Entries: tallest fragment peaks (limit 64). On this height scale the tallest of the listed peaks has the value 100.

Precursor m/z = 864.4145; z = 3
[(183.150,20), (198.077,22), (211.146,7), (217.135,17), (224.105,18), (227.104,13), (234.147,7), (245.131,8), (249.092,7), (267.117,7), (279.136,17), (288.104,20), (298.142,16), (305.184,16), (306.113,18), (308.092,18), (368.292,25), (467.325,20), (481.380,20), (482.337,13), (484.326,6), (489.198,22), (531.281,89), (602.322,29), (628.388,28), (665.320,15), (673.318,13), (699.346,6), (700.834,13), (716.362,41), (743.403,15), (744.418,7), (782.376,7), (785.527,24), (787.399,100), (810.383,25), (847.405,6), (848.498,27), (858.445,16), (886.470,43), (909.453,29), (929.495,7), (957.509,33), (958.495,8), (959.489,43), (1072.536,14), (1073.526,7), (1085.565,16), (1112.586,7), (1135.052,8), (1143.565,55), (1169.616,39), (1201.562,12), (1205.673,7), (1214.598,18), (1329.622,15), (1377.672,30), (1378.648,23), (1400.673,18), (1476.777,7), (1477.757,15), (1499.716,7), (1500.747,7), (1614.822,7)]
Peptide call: ASM[+15.9949]PFEDIAHVYEQAVANAPEASK (very strong, 99%)
Modified residues: oxidation on M3
Calculated mass: 2590.2010 Da
Precursor error: +8.0 ppm
Matched intensity: 48%
Bonds covered: 12 of 23
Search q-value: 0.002
Order not fixed by the main ion series: A1-M3, P4-V11, P20-E21, S23-K24
Fragment annotation:
[(183.150,20) unassigned, (198.077,22) unassigned, (211.146,7) unassigned, (217.135,17) int(PF-CO), (224.105,18) unassigned, (227.104,13) int(PE), (234.147,7) y(2), (245.131,8) int(PF), (249.092,7) unassigned, (267.117,7) unassigned, (279.136,17) unassigned, (288.104,20) b(3)-H2O, (298.142,16) int(APE), (305.184,16) y(3), (306.113,18) b(3), (308.092,18) unassigned, (368.292,25) unassigned, (467.325,20) unassigned, (481.380,20) unassigned, (482.337,13) unassigned, (484.326,6) unassigned, (489.198,22) int(PFED), (531.281,89) y(5), (602.322,29) y(6), (628.388,28) unassigned, (665.320,15) unassigned, (673.318,13) int(PFEDIA), (699.346,6) unassigned, (700.834,13) unassigned, (716.362,41) y(7), (743.403,15) unassigned, (744.418,7) unassigned, (782.376,7) unassigned, (785.527,24) unassigned, (787.399,100) y(8), (810.383,25) unassigned, (847.405,6) unassigned, (848.498,27) unassigned, (858.445,16) unassigned, (886.470,43) y(9), (909.453,29) unassigned, (929.495,7) unassigned, (957.509,33) y(10), (958.495,8) unassigned, (959.489,43) unassigned, (1072.536,14) unassigned, (1073.526,7) unassigned, (1085.565,16) y(11), (1112.586,7) unassigned, (1135.052,8) y(21)-NH3^2, (1143.565,55) y(21)^2, (1169.616,39) unassigned, (1201.562,12) unassigned, (1205.673,7) unassigned, (1214.598,18) y(12), (1329.622,15) unassigned, (1377.672,30) y(13), (1378.648,23) unassigned, (1400.673,18) unassigned, (1476.777,7) unassigned, (1477.757,15) unassigned, (1499.716,7) unassigned, (1500.747,7) unassigned, (1614.822,7) unassigned]

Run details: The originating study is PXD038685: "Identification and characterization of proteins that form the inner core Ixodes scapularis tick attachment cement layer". The study covers Ixodes scapularis and Oryctolagus cuniculus. Sample conditions: extract: urea protein extract, trypsin digest. Protease: trypsin. Acquisition was done on Q Exactive HF.